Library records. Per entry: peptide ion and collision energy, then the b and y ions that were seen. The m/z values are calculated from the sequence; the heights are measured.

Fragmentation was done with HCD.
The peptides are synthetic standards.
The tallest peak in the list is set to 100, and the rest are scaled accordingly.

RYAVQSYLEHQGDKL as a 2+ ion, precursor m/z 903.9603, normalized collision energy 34
260.1969 24 y2
432.2453 15 y4
560.3038 13 y5
618.3358 14 b5
624.3120 21 b10²⁺
688.3413 30 b11²⁺
697.3628 34 y6
716.8521 16 b12²⁺
774.3655 50 b13²⁺
838.4130 36 b14²⁺
868.4312 21 b7
981.5153 25 b8
1110.5579 100 b9
1247.6167 37 b10

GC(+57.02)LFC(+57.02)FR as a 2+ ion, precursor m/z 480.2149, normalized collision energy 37
175.1190 33 y1
218.0594 48 b2
322.1874 17 y2
331.1435 3 b3
482.2180 47 y3
629.2864 100 y4
742.3705 89 y5

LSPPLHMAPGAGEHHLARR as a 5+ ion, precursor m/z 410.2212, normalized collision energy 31
175.1190 27 y1
201.1234 19 b2
263.8246 3 y6³⁺
325.8459 1 y8³⁺
326.7037 8 y5²⁺
349.5249 1 y9³⁺
368.5321 1 y10³⁺
395.2289 20 b4
395.2332 20 y6²⁺
400.8830 35 y11³⁺
402.2572 3 y3
459.7545 1 y7²⁺
488.2652 17 y8²⁺
513.9285 14 y14³⁺
515.3412 4 y4
523.7838 17 y9²⁺
552.2945 77 y10²⁺
600.8209 100 y11²⁺
616.3250 2 y17³⁺
636.3394 26 y12²⁺
652.4001 3 y5
701.8597 24 y13²⁺
770.3891 8 y14²⁺
789.4590 2 y6

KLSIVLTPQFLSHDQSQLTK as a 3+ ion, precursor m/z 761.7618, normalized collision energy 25
147.1128 19 y1
242.1863 45 b2
248.1605 28 y2
329.2183 13 b3
361.2445 11 y3
442.3024 21 b4
478.7434 19 y8²⁺
489.3031 4 y4
490.8106 4 b9²⁺
522.2595 18 y9²⁺
541.3708 23 b5
564.3448 5 b10²⁺
578.8015 10 y10²⁺
652.3357 8 y11²⁺
654.4549 18 b6
704.3937 9 y6
755.5026 22 b7
764.8914 87 y13²⁺
790.4457 7 b14²⁺
815.4152 60 y14²⁺
819.4207 14 y7
871.9572 64 y15²⁺
921.4915 64 y16²⁺
956.4796 19 y8
978.0334 17 y17²⁺
980.6139 7 b9
1018.5624 10 b18²⁺
1021.5495 100 y18²⁺
1043.5116 24 y9
1069.0862 7 b19²⁺
1078.0916 36 y19²⁺
1127.6823 7 b10
1156.5957 13 y10
1528.7754 17 y13

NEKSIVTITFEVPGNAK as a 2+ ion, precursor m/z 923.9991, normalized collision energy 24
147.1128 2 y1
244.0928 12 b2
372.1878 15 b3
389.2143 4 y4
459.2198 20 b4
486.2671 100 y5
572.3038 22 b5
585.3355 18 y6
671.3723 35 b6
714.3781 11 y7
772.4199 9 b7
802.4564 26 y15²⁺
861.4465 18 y8
885.5040 21 b8
962.4942 49 y9
986.5517 9 b9
1075.5782 17 y10
1176.6259 53 y11
1262.6627 10 b11
1275.6943 42 y12
1361.7311 26 b12
1388.7784 14 y13
1475.8104 24 y14

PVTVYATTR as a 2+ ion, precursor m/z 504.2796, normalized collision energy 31
175.1190 11 y1
197.1284 35 b2
298.1761 18 b3
448.2514 15 y4
611.3148 41 y5
710.3832 21 y6
811.4308 100 y7
910.4993 20 y8